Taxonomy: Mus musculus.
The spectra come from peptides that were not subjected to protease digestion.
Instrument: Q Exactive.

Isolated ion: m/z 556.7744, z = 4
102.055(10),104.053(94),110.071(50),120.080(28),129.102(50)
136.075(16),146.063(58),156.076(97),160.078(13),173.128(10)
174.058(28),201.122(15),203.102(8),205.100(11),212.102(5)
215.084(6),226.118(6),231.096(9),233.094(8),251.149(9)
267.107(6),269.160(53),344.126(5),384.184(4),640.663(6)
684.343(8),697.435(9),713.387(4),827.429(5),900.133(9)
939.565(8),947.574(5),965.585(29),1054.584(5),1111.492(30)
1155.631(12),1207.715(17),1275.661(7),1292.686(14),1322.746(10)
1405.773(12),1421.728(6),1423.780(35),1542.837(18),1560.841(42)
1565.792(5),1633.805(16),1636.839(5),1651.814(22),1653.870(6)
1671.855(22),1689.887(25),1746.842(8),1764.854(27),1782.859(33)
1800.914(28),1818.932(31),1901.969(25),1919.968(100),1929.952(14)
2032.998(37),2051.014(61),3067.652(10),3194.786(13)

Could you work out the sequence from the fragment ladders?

Precursor: m/z 556.7744; charge: 4+; neutral mass: 2223.068 Da.

y ladder, read from the C-terminal end, beginning with water plus a proton (19.018):
y1 156.076: +137.058 = H
y2 269.160: +113.084 = L/I
y3 384.184: +115.024 = D
y? 965.585: +581.401 = a gap of unknown composition
y? 1207.715: +242.130 = a gap consistent with E + L/I, or K + N
y? 1322.746: +115.031 = D
y? 1423.780: +101.034 = T
y? 1560.841: +137.061 = H
y? 1689.887: +129.046 = E
y? 1818.932: +129.045 = E
y? 1919.968: +101.036 = T
y? 2051.014: +131.046 = M
From the end of the y ladder to the whole peptide (MH+): 173.06 = M with the terminal +42.01

Result: (+42.01)-MMTEEHTD[242.130][581.401]DLH, incomplete where a mass is shown. L is written for L/I.

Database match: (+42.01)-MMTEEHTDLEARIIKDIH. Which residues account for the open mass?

LE weighs 242.127, for the gap of 242.130.
ARIIK weighs 581.401, for the gap of 581.401.
The peptide's calculated mass is 2223.066 Da.

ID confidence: confident, 99%
Peak annotations: 102.055 (E immonium) | 104.053 (M immonium) | 110.071 (H immonium) | 146.063 (a1) | 156.076 (y1) | 174.058 (b1) | 203.102 (TE-CO internal) | 205.100 (MT-CO internal) | 215.084 (MT-H2O internal) | 231.096 (TE internal) | 233.094 (MT internal) | 251.149 (y2-H2O) | 267.107 (EH internal) | 269.160 (y2) | 384.184 (y3) | 640.663 (y16+++) | 684.343 (y17+++) | 947.574 (y8-H2O) | 965.585 (y8) | 1207.715 (y10) | 1322.746 (y11) | 1405.773 (y12-H2O) | 1423.780 (y12) | 1542.837 (y13-H2O) | 1560.841 (y13) | 1689.887 (y14) | 1800.914 (y15-H2O) | 1818.932 (y15) | 1901.969 (y16-H2O) | 1919.968 (y16) | 2032.998 (y17-H2O) | 2051.014 (y17)